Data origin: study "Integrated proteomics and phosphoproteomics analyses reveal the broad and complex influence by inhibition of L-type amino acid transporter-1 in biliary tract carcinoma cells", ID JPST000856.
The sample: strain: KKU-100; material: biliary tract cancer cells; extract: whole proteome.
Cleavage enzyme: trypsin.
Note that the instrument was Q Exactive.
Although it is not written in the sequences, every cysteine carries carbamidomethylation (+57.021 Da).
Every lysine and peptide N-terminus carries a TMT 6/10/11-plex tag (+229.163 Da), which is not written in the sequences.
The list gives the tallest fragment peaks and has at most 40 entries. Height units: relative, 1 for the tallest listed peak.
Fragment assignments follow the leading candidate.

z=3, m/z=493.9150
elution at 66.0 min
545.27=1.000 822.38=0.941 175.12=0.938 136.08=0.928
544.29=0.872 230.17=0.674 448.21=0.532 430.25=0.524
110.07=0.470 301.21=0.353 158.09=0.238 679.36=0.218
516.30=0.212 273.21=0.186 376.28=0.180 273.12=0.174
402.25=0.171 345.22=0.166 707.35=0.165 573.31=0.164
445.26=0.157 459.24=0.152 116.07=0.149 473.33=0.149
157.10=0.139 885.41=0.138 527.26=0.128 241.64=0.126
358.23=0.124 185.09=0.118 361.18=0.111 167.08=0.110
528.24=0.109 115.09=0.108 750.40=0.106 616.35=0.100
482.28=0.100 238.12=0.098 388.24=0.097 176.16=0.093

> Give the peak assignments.
175.12,y(1) +R
361.18,y(3) +AD
448.21,y(4) +S
545.27,y(5) +P
301.21,b(1) +A
430.25,b(2) +E
544.29,b(3) +N
707.35,b(4) +Y
822.38,b(5) +D
158.09,y(1)-NH3
273.12,y(2)-NH3
528.24,y(5)-NH3
273.21,a(1)
402.25,a(2)
516.30,a(3)
679.36,a(4)
157.10,int PS-CO
167.08,int PS-H2O
185.09,int PS
136.08,imm. Y
230.17,cleaved tag

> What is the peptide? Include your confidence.
AENYDIPSADR [99%]

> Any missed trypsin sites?
No missed sites.

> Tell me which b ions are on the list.
b1, b2, b3, b4 and b5.

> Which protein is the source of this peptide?
Ubiquitin-like modifier-activating enzyme 1 (UBA1, P22314), residues 870 to 880.

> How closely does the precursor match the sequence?
Computed m/z 493.9141, giving +1.9 ppm error.